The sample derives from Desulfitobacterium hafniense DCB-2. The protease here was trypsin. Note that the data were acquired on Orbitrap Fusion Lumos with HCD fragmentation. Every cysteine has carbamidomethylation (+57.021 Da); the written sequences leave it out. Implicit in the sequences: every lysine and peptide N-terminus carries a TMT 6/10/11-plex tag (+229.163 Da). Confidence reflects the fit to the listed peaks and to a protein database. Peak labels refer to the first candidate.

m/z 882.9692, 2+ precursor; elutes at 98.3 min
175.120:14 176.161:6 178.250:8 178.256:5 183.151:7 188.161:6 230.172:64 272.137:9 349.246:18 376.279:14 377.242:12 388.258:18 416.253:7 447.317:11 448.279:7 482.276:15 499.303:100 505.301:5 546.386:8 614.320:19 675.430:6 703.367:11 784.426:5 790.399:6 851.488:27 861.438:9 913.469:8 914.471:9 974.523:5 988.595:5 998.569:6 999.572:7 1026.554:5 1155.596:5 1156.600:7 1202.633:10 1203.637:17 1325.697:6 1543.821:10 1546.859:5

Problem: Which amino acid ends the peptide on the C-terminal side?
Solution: R (arginine).

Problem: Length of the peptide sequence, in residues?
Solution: Length: 14 residues.

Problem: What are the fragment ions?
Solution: 175.12 y1 | 230.17 cleaved tag | 272.14 y2-NH3 | 349.25 a1 | 377.24 b1 | 448.28 b2 | 482.28 y4-NH3 | 499.30 y4 | 505.30 b3 | 703.37 b5-CH4SO | 790.40 b6-CH4SO | 861.44 b7-CH4SO | 974.52 b8-CH4SO | 998.57 y9 | 999.57 y9 isotope | 1202.63 b10-CH4SO

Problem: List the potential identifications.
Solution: FAGM(ox)DSAILDPLNR (very strong)

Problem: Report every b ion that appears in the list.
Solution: b1, b2 and b3.

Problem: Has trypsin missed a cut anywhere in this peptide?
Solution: The peptide contains none.

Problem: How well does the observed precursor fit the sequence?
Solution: From the calculated m/z, 882.9612, an error of +9.0 ppm follows.